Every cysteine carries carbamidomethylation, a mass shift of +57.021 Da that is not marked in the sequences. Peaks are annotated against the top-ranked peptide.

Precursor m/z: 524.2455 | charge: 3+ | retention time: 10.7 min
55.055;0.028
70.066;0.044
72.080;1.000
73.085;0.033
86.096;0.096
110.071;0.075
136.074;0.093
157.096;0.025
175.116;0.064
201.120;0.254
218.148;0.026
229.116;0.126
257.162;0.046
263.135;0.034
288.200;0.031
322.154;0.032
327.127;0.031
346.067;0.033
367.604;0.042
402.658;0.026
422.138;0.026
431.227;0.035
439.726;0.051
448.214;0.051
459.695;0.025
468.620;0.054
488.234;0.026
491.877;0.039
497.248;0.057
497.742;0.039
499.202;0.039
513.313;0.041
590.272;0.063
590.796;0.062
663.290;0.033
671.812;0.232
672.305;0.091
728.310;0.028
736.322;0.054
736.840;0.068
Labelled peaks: 175.12 [y1], 288.20 [y2], 513.31 [y4], 257.16 [y4(2+)], 439.73 [y7(2+)], 497.25 [y8(2+)], 590.27 [y9(2+)], 671.81 [y10(2+)], 736.32 [y11(2+)], 229.12 [b2], 431.23 [y7-NH3(2+)], 488.23 [y8-H2O(2+)], 663.29 [y10-NH3(2+)], 201.12 [a2], 70.07 [immonium P], 72.08 [immonium V], 86.10 [immonium L/I], 110.07 [immonium H], 136.07 [immonium Y], 73.09 [immonium V M+1]
Peptide: VEYWDHNNPQIR, probability 98%
Modified residues: none; Elemental formula: C70H99N21O21; Share of listed intensity explained: 75%; Cleavages seen: 8 of 11; Order not fixed by the main ion series: H6-N8, P9-Q10

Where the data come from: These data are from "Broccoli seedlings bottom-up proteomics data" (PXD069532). Species of origin: Brassica oleracea var. italica. Proteolytic enzyme: trypsin. The fragmentation method was HCD, and the measurements were made on 6550 iFunnel Q-TOF LC/MS.